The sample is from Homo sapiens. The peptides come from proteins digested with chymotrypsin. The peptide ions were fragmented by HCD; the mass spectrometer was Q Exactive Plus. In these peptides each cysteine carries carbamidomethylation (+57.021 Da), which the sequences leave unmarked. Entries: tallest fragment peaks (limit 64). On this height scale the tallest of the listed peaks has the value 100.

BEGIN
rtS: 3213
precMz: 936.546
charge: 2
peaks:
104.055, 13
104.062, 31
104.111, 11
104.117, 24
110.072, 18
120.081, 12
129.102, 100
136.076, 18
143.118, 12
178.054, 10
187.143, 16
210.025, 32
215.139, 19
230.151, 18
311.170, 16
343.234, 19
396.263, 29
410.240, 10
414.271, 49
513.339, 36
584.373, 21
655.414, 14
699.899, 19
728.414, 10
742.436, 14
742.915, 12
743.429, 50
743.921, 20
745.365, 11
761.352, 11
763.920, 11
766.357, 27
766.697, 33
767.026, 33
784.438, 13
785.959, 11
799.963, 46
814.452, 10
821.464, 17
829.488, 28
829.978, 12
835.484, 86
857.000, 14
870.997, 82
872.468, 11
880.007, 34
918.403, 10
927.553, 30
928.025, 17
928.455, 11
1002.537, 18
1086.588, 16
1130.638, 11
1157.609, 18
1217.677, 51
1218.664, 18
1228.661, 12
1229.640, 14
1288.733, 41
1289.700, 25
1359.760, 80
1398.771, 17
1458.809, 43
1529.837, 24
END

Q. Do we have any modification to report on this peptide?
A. Nope.

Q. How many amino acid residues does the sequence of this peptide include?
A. Number of residues: 19.

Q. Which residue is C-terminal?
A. L/I, leucine or isoleucine.

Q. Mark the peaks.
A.
- 1130.638: y_11
- 1217.677: y_12 +S
- 1288.733: y_13 +A
- 1359.760: y_14 +A
- 1458.809: y_15 +V
- 1529.837: y_16 +A
- 829.488: y_17^2+ +K
- 880.007: y_18^2+ +T
- 215.139: b_2 +IT
- 343.234: b_3 +K
- 414.271: b_4 +A
- 513.339: b_5 +V
- 584.373: b_6 +A
- 655.414: b_7 +A
- 742.436: b_8 +S
- 699.899: b_14^2+
- 743.429: b_15^2+ +S
- 799.963: b_16^2+ +L
- 835.484: b_17^2+ +A
- 870.997: b_18^2+ +A
- 396.263: b_4-H2O
- 187.143: a_2
- 927.553: p-H2O^2+
- 928.025: p-NH3^2+
- 230.151: internal TK

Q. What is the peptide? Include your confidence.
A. ITKAVAASKERSGVSLAAL [0.99]

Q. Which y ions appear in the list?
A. y11, y12, y13, y14, y15, y16, y17 and y18.

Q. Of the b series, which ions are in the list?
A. b2, b3, b4, b5, b6, b7, b8, b14, b15, b16, b17 and b18.

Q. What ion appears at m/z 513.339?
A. The ion at m/z 513.339 is b_5, corresponding to the first 5 residues (ITKAV), charge 1+.